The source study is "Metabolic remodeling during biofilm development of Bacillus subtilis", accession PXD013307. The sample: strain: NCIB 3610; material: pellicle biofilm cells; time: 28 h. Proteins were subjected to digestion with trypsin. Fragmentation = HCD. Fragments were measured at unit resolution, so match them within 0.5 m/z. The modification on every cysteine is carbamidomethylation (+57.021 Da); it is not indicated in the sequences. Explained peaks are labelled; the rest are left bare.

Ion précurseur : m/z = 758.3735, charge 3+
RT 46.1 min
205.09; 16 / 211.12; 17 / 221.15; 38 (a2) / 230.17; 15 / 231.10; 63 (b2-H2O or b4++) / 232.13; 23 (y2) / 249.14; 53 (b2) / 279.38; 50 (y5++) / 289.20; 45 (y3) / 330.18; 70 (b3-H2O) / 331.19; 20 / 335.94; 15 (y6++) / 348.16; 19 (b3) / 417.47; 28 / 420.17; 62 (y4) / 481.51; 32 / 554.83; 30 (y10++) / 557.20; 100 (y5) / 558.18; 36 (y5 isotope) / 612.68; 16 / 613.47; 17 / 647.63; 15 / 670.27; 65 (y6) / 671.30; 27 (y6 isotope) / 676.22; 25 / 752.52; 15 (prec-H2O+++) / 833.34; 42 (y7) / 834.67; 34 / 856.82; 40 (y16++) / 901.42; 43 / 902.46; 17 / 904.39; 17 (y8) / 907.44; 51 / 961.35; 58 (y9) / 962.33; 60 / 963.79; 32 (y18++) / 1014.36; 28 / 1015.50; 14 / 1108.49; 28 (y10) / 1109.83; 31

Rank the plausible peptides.
FTVLTKDDSSAFGAYLHMGGR
Probability: 99%
Other possibilities: nothing close

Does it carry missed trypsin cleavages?
1, namely after K6.

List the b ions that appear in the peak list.
b2 and b3.

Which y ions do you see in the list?
y2, y3, y4, y5, y6, y7, y8, y9, y10, y16 and y18.

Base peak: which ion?
m/z 557.20 is labelled y5, which refers to the last 5 residues (HMGGR), charge 1+.